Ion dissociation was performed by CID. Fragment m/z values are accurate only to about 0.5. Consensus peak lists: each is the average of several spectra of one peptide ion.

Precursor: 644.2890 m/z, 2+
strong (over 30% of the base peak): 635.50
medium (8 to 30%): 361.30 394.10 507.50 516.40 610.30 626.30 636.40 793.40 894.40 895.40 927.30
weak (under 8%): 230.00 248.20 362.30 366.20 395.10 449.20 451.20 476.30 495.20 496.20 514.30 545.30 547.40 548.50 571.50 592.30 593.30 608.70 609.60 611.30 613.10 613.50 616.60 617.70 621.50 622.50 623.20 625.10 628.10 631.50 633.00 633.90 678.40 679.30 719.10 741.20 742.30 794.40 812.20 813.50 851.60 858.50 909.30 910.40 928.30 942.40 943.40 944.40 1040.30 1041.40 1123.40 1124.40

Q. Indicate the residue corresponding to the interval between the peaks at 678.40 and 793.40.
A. Gap: 115.00 | Match: aspartate (D) | Residue mass: 115.03

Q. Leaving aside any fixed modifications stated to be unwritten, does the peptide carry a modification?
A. Modified: yes (cyclised carbamidomethylation on C1).

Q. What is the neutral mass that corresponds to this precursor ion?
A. Computed: 1286.563 Da. Method: (m/z − 1.00728) × 2.

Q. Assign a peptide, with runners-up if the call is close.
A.
1) C(pyrocam)LHTDMADITK: confident

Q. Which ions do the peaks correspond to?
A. y2 at 248.20; y3 at 361.30; y4 at 476.30; y5 at 547.40; y6 at 678.40; y7 at 793.40; y8 at 894.40; y9 2+ at 516.40; b3 at 394.10; b4 at 495.20; b5 at 610.30; b6 at 741.20; b7 at 812.20; b8 at 927.30; b9 at 1040.30; y9-H2O 2+ at 507.50; b5-H2O at 592.30; b8-H2O at 909.30; b10-H2O at 1123.40; a3 at 366.20; precursor-H2O 2+ at 635.50; y3 M+1 at 362.30; b3 M+1 at 395.10; b4 M+1 at 496.20; y5 M+1 at 548.50; b5-H2O M+1 at 593.30; b5 M+1 at 611.30; y6 M+1 at 679.30; b6 M+1 at 742.30; y8 M+1 at 895.40; b8-H2O M+1 at 910.40; b8 M+1 at 928.30; b9 M+1 at 1041.40; b10-H2O M+1 at 1124.40

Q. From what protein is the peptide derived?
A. N-acetyltransferase 8B (Nat8b, Q9JIY6), residues 89 to 99; number of other genes with the same peptide: 1.